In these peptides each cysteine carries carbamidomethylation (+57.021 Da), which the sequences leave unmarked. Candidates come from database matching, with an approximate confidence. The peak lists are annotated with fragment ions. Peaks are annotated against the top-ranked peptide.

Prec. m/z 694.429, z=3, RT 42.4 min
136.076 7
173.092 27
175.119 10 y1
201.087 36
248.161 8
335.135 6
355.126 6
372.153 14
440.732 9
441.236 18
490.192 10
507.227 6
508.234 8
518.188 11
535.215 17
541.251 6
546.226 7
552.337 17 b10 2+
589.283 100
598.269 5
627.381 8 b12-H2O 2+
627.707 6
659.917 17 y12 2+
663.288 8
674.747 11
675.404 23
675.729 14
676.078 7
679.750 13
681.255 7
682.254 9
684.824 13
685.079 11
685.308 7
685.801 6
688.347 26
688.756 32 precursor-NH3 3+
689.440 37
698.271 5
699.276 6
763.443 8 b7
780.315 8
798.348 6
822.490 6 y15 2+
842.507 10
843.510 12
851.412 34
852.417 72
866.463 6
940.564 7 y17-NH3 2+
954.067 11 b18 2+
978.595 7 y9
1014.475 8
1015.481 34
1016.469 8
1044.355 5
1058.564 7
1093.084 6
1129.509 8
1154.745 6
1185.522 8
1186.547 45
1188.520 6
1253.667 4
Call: IAPRPVEAIRPAVKPPTIR, uncertain, 60%
Probable second peptide in the scan: AEGNYYVPDETK, 2+, precursor 693.32. Ions: b2 = 201.087; y2 = 248.161; b5 = 535.215; y5 = 589.283; y6 = 688.347; b6 = 698.271; y7 = 851.412; y8 = 1014.475

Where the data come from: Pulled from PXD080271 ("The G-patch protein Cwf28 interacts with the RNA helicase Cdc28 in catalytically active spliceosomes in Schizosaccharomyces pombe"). The sample comes from Schizosaccharomyces pombe. Recorded for this sample: strain: h- cwf28-TAP::KanMX4; genotype: Cwf28 C-terminally TAP-tagged; material: tandem affinity purification eluate from cells; treatment: bait: Cwf28-TAP; medium: YE + 5S, 32 °C; extract: tandem affinity purification, tryptic digest. Digested with trypsin. Data were collected with HCD fragmentation on LTQ Orbitrap Elite.